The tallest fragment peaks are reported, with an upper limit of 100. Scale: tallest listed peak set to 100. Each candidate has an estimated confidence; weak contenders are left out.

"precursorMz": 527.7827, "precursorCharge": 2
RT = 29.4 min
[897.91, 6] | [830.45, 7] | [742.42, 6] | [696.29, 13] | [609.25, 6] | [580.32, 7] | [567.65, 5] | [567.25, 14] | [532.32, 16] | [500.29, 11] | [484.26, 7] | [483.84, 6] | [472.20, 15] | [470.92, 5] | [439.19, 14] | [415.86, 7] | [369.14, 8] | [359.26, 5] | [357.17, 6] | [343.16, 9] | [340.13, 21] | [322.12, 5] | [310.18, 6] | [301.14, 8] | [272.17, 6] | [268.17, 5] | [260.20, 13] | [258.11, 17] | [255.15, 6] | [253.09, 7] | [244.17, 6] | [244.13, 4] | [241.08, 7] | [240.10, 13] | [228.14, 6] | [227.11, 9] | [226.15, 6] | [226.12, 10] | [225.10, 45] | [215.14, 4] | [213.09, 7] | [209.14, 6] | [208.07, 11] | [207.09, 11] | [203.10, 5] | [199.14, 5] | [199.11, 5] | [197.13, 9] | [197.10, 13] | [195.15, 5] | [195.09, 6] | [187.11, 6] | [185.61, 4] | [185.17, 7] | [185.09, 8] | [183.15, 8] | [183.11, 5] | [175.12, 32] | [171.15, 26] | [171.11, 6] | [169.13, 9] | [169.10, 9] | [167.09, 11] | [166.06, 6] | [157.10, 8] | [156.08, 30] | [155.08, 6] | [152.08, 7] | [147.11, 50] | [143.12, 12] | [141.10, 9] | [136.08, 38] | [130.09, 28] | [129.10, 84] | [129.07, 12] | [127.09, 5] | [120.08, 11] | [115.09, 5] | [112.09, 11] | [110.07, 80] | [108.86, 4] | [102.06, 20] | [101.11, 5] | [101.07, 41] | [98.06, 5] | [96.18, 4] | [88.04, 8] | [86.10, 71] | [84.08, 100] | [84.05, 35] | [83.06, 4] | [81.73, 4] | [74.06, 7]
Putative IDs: {"SHDVQEVLK": 0.99}
Molecular formula: C45H75N13O16 | Precursor error: +5.1 ppm | Intensity explained: 55% | Backbone bonds with an ion: 8 of 8 | Protein's organism: Homo sapiens
What each peak is:
- Imm-K-17, 84.08
- y1-18, 129.10
- Imm-H, 110.07
- Imm-L/I, 86.10
- y1, 147.11
- b2, 225.10
- Imm-Q, 101.07
- Imm-E-18, 84.05
- y1-17, 130.09
- b3, 340.13
- Imm-E, 102.06
- int. DVQE, 472.20
- b4, 439.19
- b5, 567.25
- a2, 197.10
- y2, 260.20
- b6, 696.29
- b2-18, 207.09
- int. DVQ, 343.16
- Imm-D, 88.04
- y7, 830.45
- y8^2+, 484.26
- int. VQE, 357.17
- y3, 359.26
- b3-18, 322.12
- Imm-K, 101.11

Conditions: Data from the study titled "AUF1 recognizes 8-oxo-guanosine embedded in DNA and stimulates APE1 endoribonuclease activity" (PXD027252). The sample comes from Homo sapiens. Digestion was done with trypsin. The fragmentation method was HCD, and the measurements were made on Q Exactive.